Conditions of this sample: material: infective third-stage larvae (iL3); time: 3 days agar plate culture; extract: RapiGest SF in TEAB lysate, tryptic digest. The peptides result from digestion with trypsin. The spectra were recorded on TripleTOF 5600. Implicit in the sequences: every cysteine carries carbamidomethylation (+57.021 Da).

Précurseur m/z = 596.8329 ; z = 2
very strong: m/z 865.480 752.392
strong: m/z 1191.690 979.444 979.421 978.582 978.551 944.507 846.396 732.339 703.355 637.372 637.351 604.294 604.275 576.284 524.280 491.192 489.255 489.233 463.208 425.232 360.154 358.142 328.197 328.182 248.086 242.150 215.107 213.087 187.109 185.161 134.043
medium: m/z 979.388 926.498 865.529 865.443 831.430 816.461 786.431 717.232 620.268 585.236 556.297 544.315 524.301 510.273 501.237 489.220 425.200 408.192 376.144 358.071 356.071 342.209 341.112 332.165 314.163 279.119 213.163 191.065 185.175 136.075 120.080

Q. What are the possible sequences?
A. DVIIDLVSYR
Est. probability: 0.99

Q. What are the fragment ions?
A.
524.280: y4+
637.372: y5+
752.392: y6+
865.480: y7+
978.551: y8+
215.107: b2+
328.182: b3+
556.297: b5+
408.192: y3-NH3+
187.109: a2+
136.075: immonium Y

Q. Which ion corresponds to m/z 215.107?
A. You are looking at b2+ at m/z 215.107, which corresponds to the first 2 residues (DV), charge 1+.